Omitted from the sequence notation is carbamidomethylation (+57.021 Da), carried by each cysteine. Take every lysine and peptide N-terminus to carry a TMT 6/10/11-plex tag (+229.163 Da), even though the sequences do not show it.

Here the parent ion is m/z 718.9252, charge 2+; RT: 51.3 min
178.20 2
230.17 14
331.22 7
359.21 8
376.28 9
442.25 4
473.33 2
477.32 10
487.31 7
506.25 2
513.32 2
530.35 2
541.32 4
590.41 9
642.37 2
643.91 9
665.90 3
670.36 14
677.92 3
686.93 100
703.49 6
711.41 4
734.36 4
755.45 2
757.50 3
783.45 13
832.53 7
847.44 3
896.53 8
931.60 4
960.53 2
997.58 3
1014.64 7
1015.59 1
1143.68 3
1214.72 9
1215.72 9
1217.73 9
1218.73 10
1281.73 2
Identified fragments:
m/z 376.28: y1
m/z 477.32: y2
m/z 590.41: y3
m/z 703.49: y4
m/z 832.53: y5
m/z 931.60: y6
m/z 359.21: b1
m/z 506.25: b2
m/z 734.36: b4
m/z 847.44: b5
m/z 960.53: b6
m/z 1014.64: y7-CH4SO
m/z 442.25: b2-CH4SO
m/z 541.32: b3-CH4SO
m/z 670.36: b4-CH4SO
m/z 783.45: b5-CH4SO
m/z 896.53: b6-CH4SO
m/z 997.58: b7-CH4SO
m/z 331.22: a1
m/z 686.93: parent-CH4SO^2
m/z 230.17: cleaved tag
First choice: EM[Oxidation]VEIITK, confident
Mods: oxidation on M2
Molecular formula: C58[13C]8H115N11[15N]2O19S
Theoretical neutral mass: 1435.8362 Da
Explained intensity: 74%
Bond coverage: 7 of 7
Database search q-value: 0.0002
Precursor neutral mass: 1435.836 Da
Residues the ladder does not order: none

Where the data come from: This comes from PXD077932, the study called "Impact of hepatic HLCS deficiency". The analysed material came from Mus musculus. Sample details: run type: fraction series; material: liver; genotype: Hlcs floxed; time: 24 h fasted; tmt mix: eGFP-injected control and iCre-injected Hlcs liver knockout; fraction: 13. Proteins were cut into peptides with trypsin. Instrument and fragmentation method: Orbitrap Fusion Lumos, HCD.